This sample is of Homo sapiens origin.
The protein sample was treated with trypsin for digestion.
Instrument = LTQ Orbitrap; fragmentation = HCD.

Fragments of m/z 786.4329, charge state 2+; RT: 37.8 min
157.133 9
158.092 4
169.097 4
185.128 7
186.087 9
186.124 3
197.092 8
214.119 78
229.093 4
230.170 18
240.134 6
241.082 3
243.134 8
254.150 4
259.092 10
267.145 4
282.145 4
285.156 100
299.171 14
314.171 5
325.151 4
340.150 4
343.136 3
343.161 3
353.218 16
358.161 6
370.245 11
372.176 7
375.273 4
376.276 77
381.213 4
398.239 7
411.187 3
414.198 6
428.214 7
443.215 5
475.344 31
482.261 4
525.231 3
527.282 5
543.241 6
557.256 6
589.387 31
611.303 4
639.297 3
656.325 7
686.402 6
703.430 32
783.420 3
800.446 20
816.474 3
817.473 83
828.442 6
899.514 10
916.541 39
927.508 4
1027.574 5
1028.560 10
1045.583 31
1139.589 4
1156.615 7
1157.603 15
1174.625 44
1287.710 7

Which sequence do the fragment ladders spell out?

Precursor m/z = 786.4329, charge = 2+, neutral mass = 1570.851 Da.

y ladder (C-terminus first), start = water + proton (19.018):
y1 376.276: +357.258 = K(+229.16)
y2 475.344: +99.068 = V
y3 589.387: +114.043 = N
y4 703.430: +114.043 = N
y5 817.473: +114.043 = N
y6 916.541: +99.068 = V
y7 1045.583: +129.042 = E
y8 1174.625: +129.042 = E
y9 1287.710: +113.085 = L/I
Last y ion to whole peptide (MH+): 284.15 = possibly Q + R

b ladder, read from the N-terminal end, beginning with a proton (1.007):
b2 214.119: +213.112 = possibly G + R, or N + V
b3 285.156: +71.037 = A
b4 398.239: +113.083 = L/I
b5 527.282: +129.043 = E
b6 656.325: +129.043 = E

Sequence with mass gaps: <gap 213.112>ALEEVNNNVK[+229.1629]. Each L may be isoleucine.

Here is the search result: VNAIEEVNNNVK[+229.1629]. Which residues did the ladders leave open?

213.112 = VN (calculated 213.111)
Peptide mass: 1570.852 Da (calculated).

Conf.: near certain, 99%
Ion assignments: {"285.156": "b3", "817.473": "y5", "214.119": "b2", "376.276": "y1", "1174.625": "y8", "916.541": "y6", "703.430": "y4", "475.344": "y2", "589.387": "y3", "1045.583": "y7", "800.446": "y5-NH3", "230.170": "tag ion", "1157.603": "y8-NH3", "299.171": "int(NAI)", "370.245": "a4", "259.092": "int(EE)", "1028.560": "y7-NH3", "899.514": "y6-NH3", "186.087": "int(NA)", "157.133": "int(AI-CO)", "197.092": "b2-NH3", "243.134": "int(IE)", "1287.710": "y9", "656.325": "b6", "372.176": "int(IEE)", "1156.615": "y8-H2O", "428.214": "int(NAIE)", "398.239": "b4", "185.128": "int(AI)", "686.402": "y4-NH3", "358.161": "int(EEV)", "1027.574": "y7-H2O", "527.282": "b5", "443.215": "int(AIEE)", "314.171": "int(AIE)", "158.092": "int(NA-CO)", "325.151": "int(EVN-H2O)", "267.145": "b3-H2O", "229.093": "int(NN)", "340.150": "int(EEV-H2O)", "381.213": "b4-NH3", "186.124": "a2", "241.082": "int(EE-H2O)", "639.297": "b6-NH3", "343.136": "int(NNN)", "343.161": "int(EVN)"}